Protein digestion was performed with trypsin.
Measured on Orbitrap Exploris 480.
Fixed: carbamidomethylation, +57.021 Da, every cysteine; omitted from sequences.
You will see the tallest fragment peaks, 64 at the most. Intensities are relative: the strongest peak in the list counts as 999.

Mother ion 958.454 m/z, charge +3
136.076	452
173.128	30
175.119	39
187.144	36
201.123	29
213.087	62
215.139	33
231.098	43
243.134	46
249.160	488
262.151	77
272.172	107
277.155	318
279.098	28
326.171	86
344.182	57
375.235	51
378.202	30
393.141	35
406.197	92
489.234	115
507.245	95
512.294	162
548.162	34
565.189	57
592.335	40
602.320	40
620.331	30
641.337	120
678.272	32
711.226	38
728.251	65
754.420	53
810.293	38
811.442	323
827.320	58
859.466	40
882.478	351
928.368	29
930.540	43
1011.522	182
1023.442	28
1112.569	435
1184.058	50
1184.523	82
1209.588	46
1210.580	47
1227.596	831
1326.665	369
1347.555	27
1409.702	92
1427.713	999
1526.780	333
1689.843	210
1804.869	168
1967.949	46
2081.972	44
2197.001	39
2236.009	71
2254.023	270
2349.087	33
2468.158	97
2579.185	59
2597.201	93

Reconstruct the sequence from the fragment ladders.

With a charge of 3+, the precursor at m/z 958.454 amounts to 2872.340 Da as a neutral molecule.

The y ladder begins at 19.018 (water plus a proton) and is read from the C-terminus:
y1 175.119: +156.101 = R
y2 262.151: +87.032 = S
y3 375.235: +113.084 = L/I
y4 512.294: +137.059 = H
y5 641.337: +129.043 = E
y6 754.420: +113.083 = L/I
y7 811.442: +57.022 = G
y8 882.478: +71.036 = A
y9 1011.522: +129.044 = E
y10 1112.569: +101.047 = T
y11 1227.596: +115.027 = D
y12 1326.665: +99.069 = V
y13 1427.713: +101.048 = T
y14 1526.780: +99.067 = V
y15 1689.843: +163.063 = Y
y16 1804.869: +115.026 = D
y17 1967.949: +163.080 = Y
y19 2197.001: +229.052 = tentatively D + N, order unknown
y20 2254.023: +57.022 = G
y22 2468.158: +214.135 = tentatively L/I + T, order unknown
y23 2597.201: +129.043 = E
From the final y ion to the whole peptide (MH+): 276.15 = tentatively L/I + Y, order unknown

Beginning at a proton (1.007), read the b ions from the N-terminus:
b2 277.155: +276.148 = tentatively L/I + Y, order unknown
b3 406.197: +129.042 = E
b4 507.245: +101.048 = T
b5 620.331: +113.086 = L/I

What the steps support is [276.148 Da]ETLG[229.052 Da]YDYVTVDTEAGLEHLSR; they leave the rest open. L = Leu or Ile.

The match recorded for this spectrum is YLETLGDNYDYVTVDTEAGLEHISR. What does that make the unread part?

YL weighs 276.147, for the gap of 276.148.
DN weighs 229.070, for the gap of 229.052.
Total: 2872.340 Da calculated, 2872.340 Da from the precursor.

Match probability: 99%
Fragment ions: immonium Y = 136.076, VT-CO internal = 173.128, y1 = 175.119, TL-CO internal = 187.144, VT internal = 201.123, ET-H2O internal = 213.087, TL internal = 215.139, ET internal = 231.098, LE internal = 243.134, a2 = 249.160, y2 = 262.151, b2 = 277.155, YD internal = 279.098, LET-H2O internal = 326.171, LET internal = 344.182, y3 = 375.235, a3 = 378.202, DNY internal = 393.141, b3 = 406.197, b4-H2O = 489.234, b4 = 507.245, y4 = 512.294, a5 = 592.335, b5-H2O = 602.320, b5 = 620.331, y5 = 641.337, y6 = 754.420, y7 = 811.442, y8 = 882.478, y9 = 1011.522, y10 = 1112.569, y21^2+ = 1184.058, y11-H2O = 1209.588, y11-NH3 = 1210.580, y11 = 1227.596, y12 = 1326.665, y13-H2O = 1409.702, y13 = 1427.713, y14 = 1526.780, y15 = 1689.843, y16 = 1804.869, y17 = 1967.949, y18 = 2081.972, y19 = 2197.001, y20-H2O = 2236.009, y20 = 2254.023, y21-H2O = 2349.087, y22 = 2468.158, y23-H2O = 2579.185, y23 = 2597.201